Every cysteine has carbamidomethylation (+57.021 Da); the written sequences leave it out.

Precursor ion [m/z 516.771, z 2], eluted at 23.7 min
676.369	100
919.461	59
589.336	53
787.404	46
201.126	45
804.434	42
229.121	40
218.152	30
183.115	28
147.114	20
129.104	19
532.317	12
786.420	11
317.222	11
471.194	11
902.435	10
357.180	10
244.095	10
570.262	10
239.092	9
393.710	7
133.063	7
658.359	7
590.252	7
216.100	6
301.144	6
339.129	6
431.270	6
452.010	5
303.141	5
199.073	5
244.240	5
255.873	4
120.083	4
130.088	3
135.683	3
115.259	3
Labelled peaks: 147.114: y1 +K | 218.152: y2 +A | 317.222: y3 +V | 431.270: y4 +N | 532.317: y5 +T | 589.336: y6 +G | 676.369: y7 +S | 804.434: y8 +Q | 919.461: y9 +D | 229.121: b2 +LD | 357.180: b3 +Q | 129.104: y1-H2O | 130.088: y1-NH3 | 658.359: y7-H2O | 786.420: y8-H2O | 787.404: y8-NH3 | 393.710: y8-H2O++ | 902.435: y9-NH3 | 201.126: a2 | 216.100: QS internal | 244.095: DQ internal
Peptide matches:
1. LDQSGTNVAK [99%]
Explained intensity: 82% | Protein: Apolipoprotein L2 (APOL2, Q9BQE5) | Observed mass: 1031.527 Da | Order not fixed by the main ion series: none

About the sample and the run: The sample was obtained from Homo sapiens. Fragmentation: HCD.